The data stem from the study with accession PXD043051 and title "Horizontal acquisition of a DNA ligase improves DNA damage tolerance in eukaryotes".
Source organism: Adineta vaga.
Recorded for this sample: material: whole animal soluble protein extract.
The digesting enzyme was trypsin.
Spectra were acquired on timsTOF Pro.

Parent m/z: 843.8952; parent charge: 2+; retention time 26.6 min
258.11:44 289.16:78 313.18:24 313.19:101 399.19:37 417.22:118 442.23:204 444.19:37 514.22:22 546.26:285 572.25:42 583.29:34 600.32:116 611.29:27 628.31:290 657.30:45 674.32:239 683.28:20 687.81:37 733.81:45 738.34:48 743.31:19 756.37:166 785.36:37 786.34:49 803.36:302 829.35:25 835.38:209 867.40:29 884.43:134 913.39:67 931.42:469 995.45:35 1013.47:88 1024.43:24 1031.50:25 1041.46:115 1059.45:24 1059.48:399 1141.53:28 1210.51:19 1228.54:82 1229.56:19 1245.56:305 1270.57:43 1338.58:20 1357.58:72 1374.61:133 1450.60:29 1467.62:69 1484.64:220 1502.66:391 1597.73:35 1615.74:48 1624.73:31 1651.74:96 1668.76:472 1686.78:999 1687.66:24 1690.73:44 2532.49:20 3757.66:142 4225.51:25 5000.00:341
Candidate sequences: {"ALQEWQQEQEQNR": "99%"}
Modifications: none | Molecular formula: C70H107N23O26 | Monoisotopic mass: 1685.7758 Da | Precursor error: +0.1 ppm | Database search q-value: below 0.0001 | Order taken from the database: N12-R13
Fragment matches: 289.16: y2; 417.22: y3; 546.26: y4; 674.32: y5; 803.36: y6; 931.42: y7; 1059.48: y8; 1245.56: y9; 1374.61: y10; 687.81: y10++; 1502.66: y11; 1615.74: y12; 313.19: b3; 442.23: b4; 628.31: b5; 756.37: b6; 884.43: b7; 1013.47: b8; 1141.53: b9; 1270.57: b10; 657.30: y5-NH3; 786.34: y6-NH3; 1228.54: y9-NH3; 1357.58: y10-NH3; 1484.64: y11-H2O; 1597.73: y12-H2O; 611.29: b5-NH3; 867.40: b7-NH3; 995.45: b8-H2O; 600.32: a5; 835.38: p-NH3++; 1686.78: p; 258.11: internal QE; 572.25: internal QEWQ